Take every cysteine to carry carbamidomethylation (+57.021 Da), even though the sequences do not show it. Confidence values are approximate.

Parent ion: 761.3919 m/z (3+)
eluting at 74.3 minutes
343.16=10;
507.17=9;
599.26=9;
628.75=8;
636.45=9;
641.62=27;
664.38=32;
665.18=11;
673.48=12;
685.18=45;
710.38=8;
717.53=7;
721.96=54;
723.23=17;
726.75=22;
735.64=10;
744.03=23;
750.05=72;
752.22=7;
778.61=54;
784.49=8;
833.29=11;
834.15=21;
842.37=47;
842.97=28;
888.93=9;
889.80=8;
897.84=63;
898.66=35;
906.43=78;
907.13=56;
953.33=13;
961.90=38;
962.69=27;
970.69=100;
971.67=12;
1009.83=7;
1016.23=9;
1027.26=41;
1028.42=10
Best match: DNLQQQLDANEQK(+8.01)IEEGK(+8.01)R(+10.01)
ID confidence: secure
Lower-ranked matches: none
Molecular formula: C74[13C]18H154N22[15N]8O36
Theoretical neutral mass: 2281.1509 Da
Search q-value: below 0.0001
Precursor neutral mass: 2281.154 Da
Residues the ladder does not order: N10-I14, G17-R19
Fragment ions: y16^2 = 970.69 | y15^2 = 906.43 | y12^2 = 721.96 | y13^2 = 778.61 | y14^2 = 842.37 | y17^3 = 685.18 | y17^2 = 1027.26 | y11^2 = 664.38 | y18^3 = 723.23 | b16^2 = 953.33 | b3 = 343.16 | y5 = 636.45 | y4 = 507.17 | b15^2 = 888.93 | b5 = 599.26 | y10^2 = 628.75 | b6-17 = 710.38

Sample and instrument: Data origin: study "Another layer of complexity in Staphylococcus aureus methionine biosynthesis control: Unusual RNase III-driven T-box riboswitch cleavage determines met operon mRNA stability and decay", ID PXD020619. Biological source: Staphylococcus aureus subsp. aureus str. Newman. Proteolysis was carried out with trypsin. Fragmentation was carried out by CID. Fragment tolerance: 0.5 m/z.